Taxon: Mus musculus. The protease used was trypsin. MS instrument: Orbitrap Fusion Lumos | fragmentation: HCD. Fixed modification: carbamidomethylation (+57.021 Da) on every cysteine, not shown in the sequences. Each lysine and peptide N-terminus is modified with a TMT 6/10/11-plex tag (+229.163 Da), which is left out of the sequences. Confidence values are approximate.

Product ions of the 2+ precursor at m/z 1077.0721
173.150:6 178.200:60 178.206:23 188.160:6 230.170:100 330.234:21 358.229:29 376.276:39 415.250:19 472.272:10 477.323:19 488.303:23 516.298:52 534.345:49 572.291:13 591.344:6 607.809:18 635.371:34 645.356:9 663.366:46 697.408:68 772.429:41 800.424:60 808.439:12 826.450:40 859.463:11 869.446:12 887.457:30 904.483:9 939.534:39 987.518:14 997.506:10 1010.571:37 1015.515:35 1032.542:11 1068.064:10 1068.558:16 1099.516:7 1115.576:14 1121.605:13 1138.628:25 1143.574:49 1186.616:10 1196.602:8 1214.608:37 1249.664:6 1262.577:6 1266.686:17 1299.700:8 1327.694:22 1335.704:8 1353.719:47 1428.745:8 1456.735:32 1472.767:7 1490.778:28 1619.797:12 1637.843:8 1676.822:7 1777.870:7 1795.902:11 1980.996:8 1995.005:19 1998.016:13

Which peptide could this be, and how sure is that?
1. QGTFHSQQALEYGTK 99%

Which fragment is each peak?
y1 (376.276), y2 (477.323), y3 (534.345), y4 (697.408), y5 (826.450), y6 (939.534), y7 (1010.571), y8 (1138.628), y9 (1266.686), y10 (1353.719), y11 (1490.778), y12 (1637.843), y14 (1795.902), b1 (358.229), b2 (415.250), b3 (516.298), b4 (663.366), b5 (800.424), b6 (887.457), b7 (1015.515), b8 (1143.574), b8^2+ (572.291), b9 (1214.608), b9^2+ (607.809), b10 (1327.694), b11 (1456.735), b12 (1619.797), b13 (1676.822), b14 (1777.870), y5-18 (808.439), y8-17 (1121.605), y9-17 (1249.664), y10-18 (1335.704), y11-18 (1472.767), b4-18 (645.356), b6-18 (869.446), b7-18 (997.506), b9-18 (1196.602), a1 (330.234), a3 (488.303), a4 (635.371), a5 (772.429), a6 (859.463), a7 (987.518), a8 (1115.576), a9 (1186.616), a10 (1299.700), a11 (1428.745), parent-18^2+ (1068.064), parent-17^2+ (1068.558), whole tag (230.170)